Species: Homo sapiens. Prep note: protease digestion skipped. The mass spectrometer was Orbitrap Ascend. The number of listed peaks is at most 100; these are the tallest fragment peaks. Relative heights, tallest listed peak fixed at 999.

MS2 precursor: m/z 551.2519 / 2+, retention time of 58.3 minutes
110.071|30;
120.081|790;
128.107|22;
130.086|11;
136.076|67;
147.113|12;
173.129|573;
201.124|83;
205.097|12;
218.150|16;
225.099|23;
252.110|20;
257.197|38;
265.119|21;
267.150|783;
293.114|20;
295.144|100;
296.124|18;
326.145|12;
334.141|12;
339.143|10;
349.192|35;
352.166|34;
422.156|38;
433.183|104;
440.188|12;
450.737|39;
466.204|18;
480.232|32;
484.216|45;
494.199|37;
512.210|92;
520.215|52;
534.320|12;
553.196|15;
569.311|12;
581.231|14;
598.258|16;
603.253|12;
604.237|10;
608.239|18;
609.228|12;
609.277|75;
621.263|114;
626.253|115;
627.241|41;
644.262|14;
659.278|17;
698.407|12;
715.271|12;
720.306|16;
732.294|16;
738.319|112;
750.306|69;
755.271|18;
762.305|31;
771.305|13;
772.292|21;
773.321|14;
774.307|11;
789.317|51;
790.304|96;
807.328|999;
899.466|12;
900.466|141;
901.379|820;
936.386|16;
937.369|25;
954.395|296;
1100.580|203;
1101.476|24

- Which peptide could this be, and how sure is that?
  TVYEEMMAK
Est. probability: 0.99
Lower-ranked matches: none close

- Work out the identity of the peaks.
  147.113: y1 +K
218.150: y2 +A
349.192: y3 +M
480.232: y4 +M
609.277: y5 +E
738.319: y6 +E
901.379: y7 +Y
201.124: b2 +TV
130.086: y1-NH3
720.306: y6-H2O
173.129: a2
422.156: int. YEE
553.196: int. YEEM
136.076: imm Y
Apparently also in the isolation window: FFGETSHNY (2+), giving b2 295.144, y2 296.124, b3 352.166, y3 433.183, y4 520.215, y5 621.263, y6 750.306, y7 807.328, y8 954.395